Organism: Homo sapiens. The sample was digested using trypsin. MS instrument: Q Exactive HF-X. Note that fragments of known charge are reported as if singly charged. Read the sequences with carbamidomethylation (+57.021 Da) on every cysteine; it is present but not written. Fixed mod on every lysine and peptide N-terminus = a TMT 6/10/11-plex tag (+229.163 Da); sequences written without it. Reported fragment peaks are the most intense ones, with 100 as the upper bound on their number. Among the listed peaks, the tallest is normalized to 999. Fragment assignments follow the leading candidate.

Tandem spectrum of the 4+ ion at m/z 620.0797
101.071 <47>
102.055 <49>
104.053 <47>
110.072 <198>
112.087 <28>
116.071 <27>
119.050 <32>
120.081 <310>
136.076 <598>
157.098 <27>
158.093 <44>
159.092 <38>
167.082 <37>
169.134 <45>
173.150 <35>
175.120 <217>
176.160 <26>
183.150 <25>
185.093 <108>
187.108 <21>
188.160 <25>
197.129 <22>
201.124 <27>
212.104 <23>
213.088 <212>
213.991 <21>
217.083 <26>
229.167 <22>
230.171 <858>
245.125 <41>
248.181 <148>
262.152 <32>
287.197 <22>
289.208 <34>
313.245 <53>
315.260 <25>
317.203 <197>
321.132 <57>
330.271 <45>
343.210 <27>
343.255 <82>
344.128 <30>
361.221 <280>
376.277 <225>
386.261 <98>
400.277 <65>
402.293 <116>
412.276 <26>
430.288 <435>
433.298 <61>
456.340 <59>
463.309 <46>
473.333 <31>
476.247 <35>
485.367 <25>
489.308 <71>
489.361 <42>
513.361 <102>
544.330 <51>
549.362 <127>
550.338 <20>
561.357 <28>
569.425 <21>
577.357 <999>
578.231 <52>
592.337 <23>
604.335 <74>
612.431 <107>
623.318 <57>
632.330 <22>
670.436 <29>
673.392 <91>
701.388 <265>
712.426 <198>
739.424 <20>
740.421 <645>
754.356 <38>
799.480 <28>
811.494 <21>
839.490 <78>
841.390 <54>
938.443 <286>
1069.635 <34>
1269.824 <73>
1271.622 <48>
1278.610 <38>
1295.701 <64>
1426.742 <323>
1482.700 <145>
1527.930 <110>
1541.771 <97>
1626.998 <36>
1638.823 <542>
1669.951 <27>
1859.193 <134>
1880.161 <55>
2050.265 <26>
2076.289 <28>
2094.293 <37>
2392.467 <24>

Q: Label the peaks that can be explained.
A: y1 +R 175.120; y2 +S 262.152; y3 +V 361.221; y4 +D 476.247; y5 +F 623.318; y6 +M 754.356; y7 +S 841.390; y8 +P 938.443; y9 +K 1295.701; y10 +M 1426.742; y11 +D 1541.771; y12 +P 1638.823; b1 +S 317.203; b2 +I 430.288; b3 +F 577.357; b4 +Y 740.421; b5 +V 839.490; y1-17 158.093; y2-17 245.125; y3-18 343.210; b2-18 412.276; a1 289.208; a2 402.293; a3 549.362; a4 712.426; a5 811.494; int PS-28 157.098; int PS-18 167.082; int VP-28 169.134; int PS 185.093; int VS 187.108; int VP 197.129; int PD 213.088; int PDM 344.128; int MK 489.308; int PSMFD 578.231; int DMK 604.335; int MKPS 673.392; int PDMK 701.388; M immonium 104.053; R-17 immonium 112.087; F immonium 120.081; Y immonium 136.076; whole tag 230.171

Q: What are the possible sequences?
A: SIFYVPDMKPSMFDVSR - high, 99%

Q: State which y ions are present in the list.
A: y1, y2, y3, y4, y5, y6, y7, y8, y9, y10, y11 and y12.